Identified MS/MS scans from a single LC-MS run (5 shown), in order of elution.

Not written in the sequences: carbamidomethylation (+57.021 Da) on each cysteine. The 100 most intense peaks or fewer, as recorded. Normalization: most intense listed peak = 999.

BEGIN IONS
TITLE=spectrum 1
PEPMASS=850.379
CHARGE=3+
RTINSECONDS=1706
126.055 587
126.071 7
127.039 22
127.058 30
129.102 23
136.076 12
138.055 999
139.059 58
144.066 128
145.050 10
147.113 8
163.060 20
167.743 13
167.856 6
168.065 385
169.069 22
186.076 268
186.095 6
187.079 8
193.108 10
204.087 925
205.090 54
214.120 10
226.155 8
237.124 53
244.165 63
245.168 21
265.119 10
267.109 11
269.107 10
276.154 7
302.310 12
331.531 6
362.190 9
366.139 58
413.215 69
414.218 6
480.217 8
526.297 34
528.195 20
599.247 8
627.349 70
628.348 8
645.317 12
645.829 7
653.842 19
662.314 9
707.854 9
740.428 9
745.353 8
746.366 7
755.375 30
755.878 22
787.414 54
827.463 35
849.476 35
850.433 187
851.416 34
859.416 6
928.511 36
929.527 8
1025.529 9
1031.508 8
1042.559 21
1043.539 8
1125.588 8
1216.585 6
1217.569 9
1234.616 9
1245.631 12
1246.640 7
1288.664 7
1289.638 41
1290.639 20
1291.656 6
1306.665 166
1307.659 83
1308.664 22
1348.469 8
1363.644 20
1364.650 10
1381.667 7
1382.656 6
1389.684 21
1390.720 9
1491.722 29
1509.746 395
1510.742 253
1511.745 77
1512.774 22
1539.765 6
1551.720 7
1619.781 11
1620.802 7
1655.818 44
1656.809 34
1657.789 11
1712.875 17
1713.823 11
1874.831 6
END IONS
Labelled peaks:
- y3 +HEK, 413.215
- y4 +I, 526.297
- y5 +T, 627.349
- y7 +SI, 827.463
- y8 +T, 928.511
- y9 +N, 1042.559
- y1-H2O, 129.102
- a2, 237.124
- HexNAc fragment oxonium, 138.055
- HexNAc fragment oxonium, 144.066
- HexNAc-2H2O oxonium, 168.065
- HexNAc-H2O oxonium, 186.076
- HexNAc oxonium, 204.087
- HexHexNAc oxonium, 366.139
- Hex2HexNAc oxonium, 528.195
- Y0^2, 653.842
- Y1^2, 755.375
- Y0, 1306.665
- Y1, 1509.746
- Y1+Fuc, 1655.818
- internal HE, 267.109
- Imm-Y, 136.076
- HexNAc fragment oxonium isotope, 139.059
- HexNAc-2H2O oxonium isotope, 169.069
- HexNAc-H2O oxonium isotope, 187.079
- HexNAc oxonium isotope, 205.090
- y3 isotope, 414.218
- y5 isotope, 628.348
- Y1^2 isotope, 755.878
- Y0 isotope, 1307.659
- Y0 2nd isotope, 1308.664
- Y1 isotope, 1510.742
- Y1 2nd isotope, 1511.745
- Y1+Fuc isotope, 1656.809
What it could be:
#1 TYN(HexNAc3Hex3Fuc1)TSITIHEK selected as M+1 (prob. 0.90)
Modified residues: an N-glycan of composition HexNAc3Hex3Fuc1 on N3; Chemical formula: C105H170N18O54; Share of listed intensity explained: 73%; Residues whose order the peaks leave open: T1-Y2, S5-I6, H9-K11

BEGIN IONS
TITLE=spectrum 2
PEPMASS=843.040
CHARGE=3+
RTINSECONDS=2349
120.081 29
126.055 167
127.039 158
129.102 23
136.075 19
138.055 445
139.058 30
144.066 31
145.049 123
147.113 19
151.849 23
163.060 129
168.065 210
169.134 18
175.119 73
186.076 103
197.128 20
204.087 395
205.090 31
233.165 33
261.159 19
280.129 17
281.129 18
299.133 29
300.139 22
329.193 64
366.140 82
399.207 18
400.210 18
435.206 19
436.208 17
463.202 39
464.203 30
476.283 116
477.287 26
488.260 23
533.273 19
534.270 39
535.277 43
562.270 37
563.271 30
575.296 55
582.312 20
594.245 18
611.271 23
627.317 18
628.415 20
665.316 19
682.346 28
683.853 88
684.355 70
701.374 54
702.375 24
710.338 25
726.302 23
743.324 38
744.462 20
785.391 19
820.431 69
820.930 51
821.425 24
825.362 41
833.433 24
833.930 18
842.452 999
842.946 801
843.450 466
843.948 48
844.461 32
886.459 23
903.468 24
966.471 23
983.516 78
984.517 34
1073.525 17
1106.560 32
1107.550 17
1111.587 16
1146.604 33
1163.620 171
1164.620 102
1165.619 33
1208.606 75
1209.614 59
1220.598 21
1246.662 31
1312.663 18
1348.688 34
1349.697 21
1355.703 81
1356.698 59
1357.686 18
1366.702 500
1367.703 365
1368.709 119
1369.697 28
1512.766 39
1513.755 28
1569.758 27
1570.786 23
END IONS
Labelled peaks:
- y1 +K, 147.113
- y4 +GHF, 488.260
- y5 +S, 575.296
- y8 +TNI, 903.468
- b2 +IF, 261.159
- y1-H2O, 129.102
- y7-NH3, 785.391
- a2, 233.165
- HexNAc fragment oxonium, 138.055
- HexNAc fragment oxonium, 144.066
- HexNAc-2H2O oxonium, 168.065
- HexNAc-H2O oxonium, 186.076
- HexNAc oxonium, 204.087
- HexHexNAc oxonium, 366.140
- Y0^2, 582.312
- Y1^2, 683.853
- Y0, 1163.620
- Y1, 1366.702
- Y1+Fuc, 1512.766
- Imm-F, 120.081
- HexNAc fragment oxonium isotope, 139.058
- HexNAc oxonium isotope, 205.090
- Y1^2 isotope, 684.355
- Y0 isotope, 1164.620
- Y0 2nd isotope, 1165.619
- Y1 isotope, 1367.703
- Y1 2nd isotope, 1368.709
What it could be:
#1 IFTN(HexNAc2Hex5Fuc1)ISGHFK selected as M+1 (prob. 0.90)
Modified residues: an N-glycan of composition HexNAc2Hex5Fuc1 on N4; Chemical formula: C107H168N16O53; Share of listed intensity explained: 38%; Residues whose order the peaks leave open: I1-F2, T3-I5, G7-F9

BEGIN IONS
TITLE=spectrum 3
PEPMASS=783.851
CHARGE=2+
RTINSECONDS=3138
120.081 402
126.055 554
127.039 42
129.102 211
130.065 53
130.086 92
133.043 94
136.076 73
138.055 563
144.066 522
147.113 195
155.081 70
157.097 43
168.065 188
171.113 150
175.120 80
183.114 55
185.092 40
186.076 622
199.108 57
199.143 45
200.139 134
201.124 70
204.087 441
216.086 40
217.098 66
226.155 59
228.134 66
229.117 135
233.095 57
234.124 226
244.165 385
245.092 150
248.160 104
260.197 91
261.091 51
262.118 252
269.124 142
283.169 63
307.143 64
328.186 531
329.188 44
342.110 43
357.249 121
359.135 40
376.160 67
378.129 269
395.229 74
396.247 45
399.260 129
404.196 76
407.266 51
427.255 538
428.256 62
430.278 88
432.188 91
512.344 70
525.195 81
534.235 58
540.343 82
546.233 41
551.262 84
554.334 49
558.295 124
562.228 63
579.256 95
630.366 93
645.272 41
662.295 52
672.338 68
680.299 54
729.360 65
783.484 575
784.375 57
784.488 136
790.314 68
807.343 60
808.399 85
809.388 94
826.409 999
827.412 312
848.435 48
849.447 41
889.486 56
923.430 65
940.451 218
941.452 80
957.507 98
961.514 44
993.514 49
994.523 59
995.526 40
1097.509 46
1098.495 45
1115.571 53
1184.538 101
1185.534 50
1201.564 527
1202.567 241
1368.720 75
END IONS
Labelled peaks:
- y1 +K, 147.113
- y2 +T, 248.160
- y3 +F, 395.229
- y4 +Y, 558.295
- y5 +N, 672.338
- y6 +G, 729.360
- y7 +P, 826.409
- y8 +N, 940.451
- b2 +NF, 262.118
- b3 +N, 376.160
- b7, 807.343
- y1-H2O, 129.102
- y1-NH3, 130.086
- y7-H2O, 808.399
- y7-NH3, 809.388
- y8-NH3, 923.430
- b2-NH3, 245.092
- b3-NH3, 359.135
- b7-NH3, 790.314
- a2, 234.124
- HexNAc fragment oxonium, 138.055
- HexNAc fragment oxonium, 144.066
- HexNAc-2H2O oxonium, 168.065
- HexNAc-H2O oxonium, 186.076
- HexNAc oxonium, 204.087
- Y0, 1201.564
- internal PG, 155.081
- internal NPG, 269.124
- internal PGNY, 432.188
- internal PGNYF, 579.256
- internal PGNYFT, 680.299
- Imm-F, 120.081
- Imm-Y, 136.076
- y7 isotope, 827.412
- y8 isotope, 941.452
- Y0 isotope, 1202.567
What it could be:
#1 NFNPGNYFT(O-HexNAc1Hex1)K (prob. 0.90)
Modified residues: O-linked sugar of composition HexNAc1Hex1 on T9; Chemical formula: C70H99N15O26; Share of listed intensity explained: 53%; Residues whose order the peaks leave open: N1-F2

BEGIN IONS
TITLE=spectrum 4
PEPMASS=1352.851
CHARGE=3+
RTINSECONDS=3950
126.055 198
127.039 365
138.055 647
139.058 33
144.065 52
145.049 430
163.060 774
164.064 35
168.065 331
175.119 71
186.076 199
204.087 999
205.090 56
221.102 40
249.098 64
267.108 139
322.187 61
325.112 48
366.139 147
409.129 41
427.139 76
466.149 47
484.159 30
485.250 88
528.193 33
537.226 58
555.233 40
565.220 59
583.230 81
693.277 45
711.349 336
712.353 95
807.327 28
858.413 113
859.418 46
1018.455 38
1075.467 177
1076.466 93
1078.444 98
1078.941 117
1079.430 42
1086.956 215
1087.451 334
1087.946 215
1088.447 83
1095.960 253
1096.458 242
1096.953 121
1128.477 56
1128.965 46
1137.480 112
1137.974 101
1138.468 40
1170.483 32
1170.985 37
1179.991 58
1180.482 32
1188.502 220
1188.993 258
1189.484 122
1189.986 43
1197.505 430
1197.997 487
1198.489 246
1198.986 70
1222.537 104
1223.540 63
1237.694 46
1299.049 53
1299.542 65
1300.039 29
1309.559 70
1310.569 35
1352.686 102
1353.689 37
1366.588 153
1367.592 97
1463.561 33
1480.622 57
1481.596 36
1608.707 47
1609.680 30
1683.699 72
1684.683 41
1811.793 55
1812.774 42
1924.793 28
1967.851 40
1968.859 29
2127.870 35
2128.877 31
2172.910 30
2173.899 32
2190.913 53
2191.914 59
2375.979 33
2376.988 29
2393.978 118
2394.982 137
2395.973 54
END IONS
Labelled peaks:
- y1 +R, 175.119
- y2 +F, 322.187
- y3 +Y, 485.250
- y5 +PE, 711.349
- y6 +F, 858.413
- y7 +C, 1018.455
- y8 +G, 1075.467
- y9 +F, 1222.537
- y10 +S, 1309.559
- y11 +G, 1366.588
- y12 +N, 1480.622
- y13 +Q, 1608.707
- y16 +CGV, 1924.793
- b2 +EH, 267.108
- b3 +C, 427.139
- b4 +G, 484.159
- b5 +V, 583.230
- b2-H2O, 249.098
- b3-H2O, 409.129
- b4-H2O, 466.149
- b5-H2O, 565.220
- b6-H2O, 693.277
- b7-H2O, 807.327
- b13-NH3, 1463.561
- a5, 555.233
- HexNAc fragment oxonium, 138.055
- HexNAc fragment oxonium, 144.065
- HexNAc-2H2O oxonium, 168.065
- HexNAc-H2O oxonium, 186.076
- HexNAc oxonium, 204.087
- HexHexNAc oxonium, 366.139
- Hex2HexNAc oxonium, 528.193
- Y0^2, 1095.960
- Y1^2, 1197.505
- Y2^2, 1299.049
- Y0, 2190.913
- Y1, 2393.978
- HexNAc fragment oxonium isotope, 139.058
- HexNAc oxonium isotope, 205.090
- y5 isotope, 712.353
- y6 isotope, 859.418
- y8 isotope, 1076.466
- Y0^2 isotope, 1096.458
- Y0^2 2nd isotope, 1096.953
- Y1^2 isotope, 1197.997
- Y1^2 2nd isotope, 1198.489
- Y1^2 3rd isotope, 1198.986
- y9 isotope, 1223.540
- Y2^2 isotope, 1299.542
- Y2^2 2nd isotope, 1300.039
- y10 isotope, 1310.569
- y11 isotope, 1367.592
- Y0 isotope, 2191.914
- Y1 isotope, 2394.982
- Y1 2nd isotope, 2395.973
What it could be:
#1 EHCGVQN(HexNAc2Hex9)GSFGCFPEYFR selected as M+1 (prob. 0.90)
Modified residues: an N-glycan of composition HexNAc2Hex9 on N7; Chemical formula: C166H247N29O84S2; Share of listed intensity explained: 60%; Residues whose order the peaks leave open: E1-H2, P14-E15

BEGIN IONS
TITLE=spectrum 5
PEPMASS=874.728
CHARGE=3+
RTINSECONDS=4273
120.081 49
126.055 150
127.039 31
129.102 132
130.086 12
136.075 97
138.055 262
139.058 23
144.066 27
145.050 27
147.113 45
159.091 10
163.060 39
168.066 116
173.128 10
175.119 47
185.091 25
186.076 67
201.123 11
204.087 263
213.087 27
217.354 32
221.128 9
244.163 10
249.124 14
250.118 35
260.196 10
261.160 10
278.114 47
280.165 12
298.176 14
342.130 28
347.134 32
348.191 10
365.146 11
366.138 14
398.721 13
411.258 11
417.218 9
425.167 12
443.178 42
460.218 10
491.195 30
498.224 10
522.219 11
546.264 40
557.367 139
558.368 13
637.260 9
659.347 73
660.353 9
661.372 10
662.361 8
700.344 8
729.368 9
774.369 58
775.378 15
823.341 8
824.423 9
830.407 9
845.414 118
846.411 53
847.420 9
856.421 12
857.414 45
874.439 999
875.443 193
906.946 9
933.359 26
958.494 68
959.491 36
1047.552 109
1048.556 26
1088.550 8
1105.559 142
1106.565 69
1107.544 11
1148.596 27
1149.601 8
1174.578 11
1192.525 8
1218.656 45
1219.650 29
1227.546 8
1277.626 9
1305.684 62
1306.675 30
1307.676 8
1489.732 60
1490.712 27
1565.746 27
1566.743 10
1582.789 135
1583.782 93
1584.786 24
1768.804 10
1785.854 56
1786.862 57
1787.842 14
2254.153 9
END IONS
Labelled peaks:
- y1 +R, 175.119
- y4 +NQE, 546.264
- y5 +I, 659.347
- y6 +D, 774.369
- y7 +A, 845.414
- y8 +L, 958.494
- y9 +F, 1105.559
- y10 +I, 1218.656
- y11 +S, 1305.684
- b2 +NY, 278.114
- b3 +S, 365.146
- y9-NH3, 1088.550
- b3-H2O, 347.134
- b4-H2O, 460.218
- a2, 250.118
- HexNAc fragment oxonium, 138.055
- HexNAc fragment oxonium, 144.066
- HexNAc-2H2O oxonium, 168.066
- HexNAc-H2O oxonium, 186.076
- HexNAc oxonium, 204.087
- HexHexNAc oxonium, 366.138
- Y0, 1582.789
- Y1, 1785.854
- internal SI-CO, 173.128
- internal SI, 201.123
- internal IF, 261.160
- internal SIF, 348.191
- Imm-F, 120.081
- Imm-Y, 136.075
- HexNAc fragment oxonium isotope, 139.058
- y5 isotope, 660.353
- y6 isotope, 775.378
- y7 isotope, 846.411
- y7 2nd isotope, 847.420
- y8 isotope, 959.491
- y9 isotope, 1106.565
- y10 isotope, 1219.650
- Y0 isotope, 1583.782
- Y0 2nd isotope, 1584.786
- Y1 isotope, 1786.862
What it could be:
#1 NYSIFLADINQER with an N-glycan of about 1038 Da, composition not settled, taking the precursor as the M+1 isotope peak (prob. 0.90)

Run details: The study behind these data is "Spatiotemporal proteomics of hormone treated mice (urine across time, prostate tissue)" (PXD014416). Sample origin: Mus musculus. Sample conditions: material: prostate; treatment: untreated; time: 8 weeks. Proteins were proteolysed with trypsin. The spectra come from Q Exactive, and fragmentation was by HCD.